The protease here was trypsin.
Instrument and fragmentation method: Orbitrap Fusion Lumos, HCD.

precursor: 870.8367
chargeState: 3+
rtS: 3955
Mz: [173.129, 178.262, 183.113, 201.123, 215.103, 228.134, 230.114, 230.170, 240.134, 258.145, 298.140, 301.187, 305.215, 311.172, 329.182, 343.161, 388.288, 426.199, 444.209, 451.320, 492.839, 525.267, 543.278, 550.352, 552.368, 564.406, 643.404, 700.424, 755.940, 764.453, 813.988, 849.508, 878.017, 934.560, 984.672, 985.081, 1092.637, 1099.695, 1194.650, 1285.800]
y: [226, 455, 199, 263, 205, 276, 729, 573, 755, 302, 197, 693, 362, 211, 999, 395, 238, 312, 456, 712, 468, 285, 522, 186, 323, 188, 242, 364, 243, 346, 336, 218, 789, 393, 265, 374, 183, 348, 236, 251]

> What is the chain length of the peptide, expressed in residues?
Residue count: 20.

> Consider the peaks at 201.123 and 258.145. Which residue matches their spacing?
The spacing comes out at 57.022. That corresponds to glycine (G), residue mass 57.021.

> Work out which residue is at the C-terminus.
Residue: lysine (K).

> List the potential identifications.
VTGAVDVTLGAVQNSVDK[TMTpro]TK[TMTpro] (confident)

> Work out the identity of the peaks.
451.320 y1, 552.368 y2, 984.672 y3, 492.839 y3²⁺, 1099.695 y4, 550.352 y4²⁺, 1285.800 y6, 643.404 y6²⁺, 700.424 y7²⁺, 764.453 y8²⁺, 813.988 y9²⁺, 849.508 y10²⁺, 878.017 y11²⁺, 934.560 y12²⁺, 985.081 y13²⁺, 201.123 b2, 258.145 b3, 329.182 b4, 543.278 b6, 755.940 y8-NH3²⁺, 183.113 b2-H2O, 240.134 b3-H2O, 311.172 b4-H2O, 525.267 b6-H2O, 173.129 a2, 301.187 a4, 215.103 internal-VD, 228.134 internal-VQ, 230.114 internal-TGA, 343.161 internal-GAVD, 305.215 tag ion